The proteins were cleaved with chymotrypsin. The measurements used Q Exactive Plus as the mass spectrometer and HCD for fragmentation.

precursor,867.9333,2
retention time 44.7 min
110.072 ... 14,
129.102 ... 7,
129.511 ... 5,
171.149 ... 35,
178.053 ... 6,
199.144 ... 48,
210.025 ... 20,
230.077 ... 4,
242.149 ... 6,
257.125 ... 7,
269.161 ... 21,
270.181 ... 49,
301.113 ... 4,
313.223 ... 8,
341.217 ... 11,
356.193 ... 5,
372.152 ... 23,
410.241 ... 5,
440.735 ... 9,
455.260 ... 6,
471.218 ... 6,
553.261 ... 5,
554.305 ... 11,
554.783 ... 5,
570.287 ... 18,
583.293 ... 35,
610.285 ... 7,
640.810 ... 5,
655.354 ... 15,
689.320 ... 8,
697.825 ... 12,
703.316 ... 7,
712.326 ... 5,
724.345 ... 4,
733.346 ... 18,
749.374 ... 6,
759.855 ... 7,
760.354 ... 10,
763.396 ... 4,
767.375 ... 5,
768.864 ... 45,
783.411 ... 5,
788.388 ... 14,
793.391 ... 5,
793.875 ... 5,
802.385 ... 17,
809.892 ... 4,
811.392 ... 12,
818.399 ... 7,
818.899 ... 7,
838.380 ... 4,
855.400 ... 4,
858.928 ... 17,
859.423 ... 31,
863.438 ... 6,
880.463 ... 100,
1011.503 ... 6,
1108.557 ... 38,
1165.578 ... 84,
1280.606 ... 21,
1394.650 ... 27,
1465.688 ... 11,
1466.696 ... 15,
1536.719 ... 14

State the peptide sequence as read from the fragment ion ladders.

For precursor m/z 867.9333 and charge 2+: neutral mass 1733.852 Da.

The y ladder begins at 19.018 (water plus a proton) and is read from the C-terminus:
y2 269.161: +250.143 = tentatively H + L/I, order unknown
y4 554.305: +285.144 = tentatively E + R, or V + W, order unknown
y5 655.354: +101.049 = T
y6 783.411: +128.057 = Q
y7 880.463: +97.052 = P
y8 1011.503: +131.040 = M
y9 1108.557: +97.054 = P
y10 1165.578: +57.021 = G
y11 1280.606: +115.028 = D
y12 1394.650: +114.044 = N
y13 1465.688: +71.038 = A
y14 1536.719: +71.031 = A
Intact peptide (MH+) less the final y ion: 198.14 = maybe V + V

The b ions, taken from the N-terminus, build up from a proton (1.007):
b2 199.144: +198.137 = maybe V + V
b3 270.181: +71.037 = A
b4 341.217: +71.036 = A
b5 455.260: +114.043 = N
b6 570.287: +115.027 = D
b 855.400: +285.113 = an unresolved gap
b 1466.696: +611.296 = an unresolved gap
MH+ less water exceeds the last b ion by 250.15, corresponding to tentatively H + L/I, order unknown

Result: {198.137}AANDGPMPQT{285.144}{250.143}, incomplete where a mass is shown.

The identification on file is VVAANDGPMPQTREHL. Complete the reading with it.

VV accounts for the 198.137 gap (calc. 198.137).
RE accounts for the 285.144 gap (calc. 285.144).
HL accounts for the 250.143 gap (calc. 250.143).
The peptide's calculated mass is 1733.852 Da.

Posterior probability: 0.99
Matched peaks: 110.072 H immonium; 171.149 a2; 199.144 b2; 230.077 internal-ND; 242.149 internal-VAA; 257.125 internal-AAN; 269.161 y2; 270.181 b3; 301.113 internal-AND; 313.223 a4; 341.217 b4; 356.193 internal-VAAN; 372.152 internal-AAND; 455.260 b5; 553.261 b6-NH3; 554.305 y4; 554.783 y9^2+; 570.287 b6; 583.293 y10^2+; 610.285 b7-NH3; 640.810 y11^2+; 655.354 y5; 689.320 y12-NH3^2+; 697.825 y12^2+; 724.345 y13-H2O^2+; 733.346 y13^2+; 749.374 internal-PQTREH; 759.855 y14-H2O^2+; 760.354 y14-NH3^2+; 768.864 y14^2+; 783.411 y6; 793.875 b15-NH3^2+; 802.385 b15^2+; 809.892 y15-NH3^2+; 818.399 y15^2+; 818.899 y15^2+ M+1; 838.380 b9-NH3; 855.400 b9; 858.928 precursor-H2O^2+; 859.423 precursor-NH3^2+; 863.438 y7-NH3; 880.463 y7; 1011.503 y8; 1108.557 y9; 1165.578 y10; 1280.606 y11; 1394.650 y12; 1465.688 y13; 1466.696 b14; 1536.719 y14